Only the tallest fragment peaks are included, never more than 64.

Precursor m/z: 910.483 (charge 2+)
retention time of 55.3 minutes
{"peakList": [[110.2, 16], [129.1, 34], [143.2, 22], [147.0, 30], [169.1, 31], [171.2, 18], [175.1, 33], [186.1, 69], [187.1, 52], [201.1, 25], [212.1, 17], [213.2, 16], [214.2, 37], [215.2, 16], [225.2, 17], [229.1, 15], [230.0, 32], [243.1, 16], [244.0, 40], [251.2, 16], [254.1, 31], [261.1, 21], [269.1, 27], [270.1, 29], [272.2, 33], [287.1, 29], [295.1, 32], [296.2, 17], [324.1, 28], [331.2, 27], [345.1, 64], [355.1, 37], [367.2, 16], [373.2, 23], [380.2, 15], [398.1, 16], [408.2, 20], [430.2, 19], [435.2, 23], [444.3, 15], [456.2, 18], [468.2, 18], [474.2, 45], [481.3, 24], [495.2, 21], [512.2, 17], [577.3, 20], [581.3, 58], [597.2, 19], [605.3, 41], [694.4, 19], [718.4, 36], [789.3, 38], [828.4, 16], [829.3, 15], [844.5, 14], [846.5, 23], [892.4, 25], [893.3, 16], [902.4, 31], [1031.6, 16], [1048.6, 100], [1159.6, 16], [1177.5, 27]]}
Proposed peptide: GQTQDIEPEQIHLAIK (0.99)
Mods: none
Formula: C79H130N22O27
Theoretical neutral mass: 1818.9476 Da
Backbone bonds with an ion: 9 of 15
Order not fixed by the main ion series: G1-Q2, Q4-I6, P8-Q10, A14-I15
Matched peaks: y9 = 1048.6; b2 = 186.1; y5 = 581.3; y1-H2O = 129.1; b2-NH3 = 169.1; prec-NH3++ = 902.4; y1 = 147.0; b3-NH3 = 270.1; b3 = 287.1; b3-H2O = 269.1; y3 = 331.2; y10 = 1177.5; y6 = 694.4; b5-H2O = 512.2; y10-H2O = 1159.6; imm(H) = 110.2; y9-NH3 = 1031.6; b4-NH3 = 398.1; y4 = 444.3

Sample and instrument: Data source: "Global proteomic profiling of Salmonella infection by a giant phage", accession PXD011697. Material from Salmonella phage SPN3US was analysed. Conditions of this sample: material: cells; medium: M9CA medium with glucose. Proteins were proteolysed with trypsin. These spectra were measured on Orbitrap Fusion Lumos. The fragment scans are low resolution (about ±0.5 m/z).